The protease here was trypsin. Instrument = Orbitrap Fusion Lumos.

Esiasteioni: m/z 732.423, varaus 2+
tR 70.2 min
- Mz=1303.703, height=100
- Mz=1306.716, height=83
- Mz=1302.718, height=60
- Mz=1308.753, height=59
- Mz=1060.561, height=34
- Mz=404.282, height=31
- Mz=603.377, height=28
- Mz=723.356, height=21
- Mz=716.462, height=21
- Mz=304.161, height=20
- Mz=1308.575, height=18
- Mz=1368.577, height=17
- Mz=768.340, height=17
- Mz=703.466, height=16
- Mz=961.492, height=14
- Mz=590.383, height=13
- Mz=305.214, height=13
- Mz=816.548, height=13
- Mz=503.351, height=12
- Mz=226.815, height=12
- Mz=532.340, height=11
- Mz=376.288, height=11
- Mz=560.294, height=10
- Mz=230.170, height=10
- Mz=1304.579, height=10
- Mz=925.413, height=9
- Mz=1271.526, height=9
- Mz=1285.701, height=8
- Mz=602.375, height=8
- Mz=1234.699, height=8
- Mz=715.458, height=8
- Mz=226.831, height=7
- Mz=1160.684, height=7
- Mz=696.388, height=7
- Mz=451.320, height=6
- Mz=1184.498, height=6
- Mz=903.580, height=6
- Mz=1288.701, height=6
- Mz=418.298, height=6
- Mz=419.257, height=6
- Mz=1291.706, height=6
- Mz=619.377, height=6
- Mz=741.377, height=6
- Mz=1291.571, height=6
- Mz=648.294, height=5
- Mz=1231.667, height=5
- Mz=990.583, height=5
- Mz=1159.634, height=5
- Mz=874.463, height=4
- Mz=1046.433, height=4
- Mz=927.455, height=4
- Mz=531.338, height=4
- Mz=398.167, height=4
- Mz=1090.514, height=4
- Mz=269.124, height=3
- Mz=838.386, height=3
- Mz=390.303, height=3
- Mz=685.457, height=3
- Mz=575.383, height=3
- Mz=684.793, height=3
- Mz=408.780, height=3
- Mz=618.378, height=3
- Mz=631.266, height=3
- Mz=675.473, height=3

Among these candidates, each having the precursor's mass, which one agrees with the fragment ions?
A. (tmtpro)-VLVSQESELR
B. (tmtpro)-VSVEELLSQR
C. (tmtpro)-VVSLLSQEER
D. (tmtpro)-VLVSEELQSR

(tmtpro)-VVSLLSQEER, listed as C. Count of matched b and y ions: 3 for A, 4 for B, 12 for C and 3 for D.

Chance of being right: 99%
Ion assignments:
y2	304.161
cleaved tag	305.214
a1	376.288
b1	404.282
b2	503.351
b3	590.383
y5-NH3	631.266
y5	648.294
a4	675.473
b4-H2O	685.457
b4	703.466
b5	816.548
y7	874.463
b6	903.580
y8	961.492
y9	1060.561
b8	1160.684
Likely interfering peptide: (tmtpro)-NLALLPSGSDSYDTFHR (3+), giving b2 532.340, y4 560.294, b3 603.377, b4 716.462, y6 838.386, y7 925.413, y10 1184.498, y11 1271.526, y12 1368.577